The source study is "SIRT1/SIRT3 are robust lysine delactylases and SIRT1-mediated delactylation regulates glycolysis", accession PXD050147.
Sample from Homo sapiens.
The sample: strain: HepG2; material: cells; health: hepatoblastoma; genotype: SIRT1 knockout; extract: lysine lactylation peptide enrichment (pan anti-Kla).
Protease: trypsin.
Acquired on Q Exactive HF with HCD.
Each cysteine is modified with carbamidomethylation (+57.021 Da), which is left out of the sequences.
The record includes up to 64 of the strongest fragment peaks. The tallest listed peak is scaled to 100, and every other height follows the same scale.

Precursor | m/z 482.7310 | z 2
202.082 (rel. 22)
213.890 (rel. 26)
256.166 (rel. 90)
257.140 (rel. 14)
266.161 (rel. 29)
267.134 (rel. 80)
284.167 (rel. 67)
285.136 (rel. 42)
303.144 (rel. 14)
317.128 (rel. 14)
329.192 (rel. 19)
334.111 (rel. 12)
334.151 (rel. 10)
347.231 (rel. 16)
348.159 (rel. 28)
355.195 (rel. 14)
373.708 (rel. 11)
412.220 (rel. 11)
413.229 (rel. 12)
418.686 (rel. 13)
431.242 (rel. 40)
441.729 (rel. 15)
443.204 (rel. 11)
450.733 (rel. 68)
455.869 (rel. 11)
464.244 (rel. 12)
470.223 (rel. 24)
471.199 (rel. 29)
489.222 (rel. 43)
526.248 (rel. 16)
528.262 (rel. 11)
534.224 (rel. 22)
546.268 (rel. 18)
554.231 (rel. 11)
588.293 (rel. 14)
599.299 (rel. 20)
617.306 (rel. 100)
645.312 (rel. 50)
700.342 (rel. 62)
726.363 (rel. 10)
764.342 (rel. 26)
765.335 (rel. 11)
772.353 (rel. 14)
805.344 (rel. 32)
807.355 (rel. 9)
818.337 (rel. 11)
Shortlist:
1) K[+72.0211]M[+15.9949]ADFHK	90%
Formula: C42H65N11O13S; Monoisotopic mass: 963.4484 Da; Precursor error: -1.0 ppm; Bonds covered: 4 of 6; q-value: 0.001; From protein: Thyroid hormone receptor-associated protein 3 (THRAP3, Q9Y2W1); Location: 421-427; Species: Homo sapiens
Annotated peaks: y2-H2O at 266.161 | b2 at 348.159 | b3-CH4SO at 355.195 | y3-H2O at 413.229 | y3 at 431.242 | p-CH4SO++ at 450.733 | b4-CH4SO at 470.223 | int ADFH at 471.199 | y4-H2O at 528.262 | b4 at 534.224 | y4 at 546.268 | y5-H2O at 599.299 | y5 at 617.306 | y6-CH4SO at 700.342 | y6 at 764.342